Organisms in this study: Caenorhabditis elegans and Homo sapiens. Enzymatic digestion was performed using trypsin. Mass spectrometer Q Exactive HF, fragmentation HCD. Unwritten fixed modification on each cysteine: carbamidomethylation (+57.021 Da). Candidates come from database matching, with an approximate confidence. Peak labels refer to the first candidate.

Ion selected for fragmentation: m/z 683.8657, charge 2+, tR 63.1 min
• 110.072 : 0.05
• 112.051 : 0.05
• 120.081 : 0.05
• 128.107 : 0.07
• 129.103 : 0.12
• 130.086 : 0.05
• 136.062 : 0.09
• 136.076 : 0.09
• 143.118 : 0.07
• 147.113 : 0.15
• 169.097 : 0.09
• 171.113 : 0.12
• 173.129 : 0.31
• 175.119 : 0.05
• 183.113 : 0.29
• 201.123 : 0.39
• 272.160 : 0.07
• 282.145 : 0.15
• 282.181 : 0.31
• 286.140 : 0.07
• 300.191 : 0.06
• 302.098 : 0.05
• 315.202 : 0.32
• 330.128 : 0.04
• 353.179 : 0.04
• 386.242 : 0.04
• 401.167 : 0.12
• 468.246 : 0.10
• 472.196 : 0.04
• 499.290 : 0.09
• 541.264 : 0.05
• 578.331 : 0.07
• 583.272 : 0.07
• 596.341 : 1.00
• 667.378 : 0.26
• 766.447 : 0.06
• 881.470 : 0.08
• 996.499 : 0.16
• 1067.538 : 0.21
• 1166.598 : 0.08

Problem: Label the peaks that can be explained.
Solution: 147.113: y1+, 315.202: y3+, 386.242: y4+, 499.290: y5+, 596.341: y6+, 667.378: y7+, 766.447: y8+, 881.470: y9+, 996.499: y10+, 1067.538: y11+, 1166.598: y12+, 201.123: b2+, 300.191: b3+, 129.103: y1-H2O+, 130.086: y1-NH3+, 183.113: b2-H2O+, 282.181: b3-H2O+, 468.246: b5-H2O+, 583.272: b6-H2O+, 173.129: a2+, 143.118: int VA-CO, 169.097: int AP, 171.113: int VA, 272.160: int TVA, 282.145: int APP(+15.99), 286.140: int VAD, 302.098: int ADD, 330.128: int DDV, 401.167: int VADD

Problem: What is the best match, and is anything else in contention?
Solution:
1. VTVADDVAPP(+15.99)APAK (prob. 85%)
2. VTVADDVAP(+15.99)PAPAK (prob. 5%)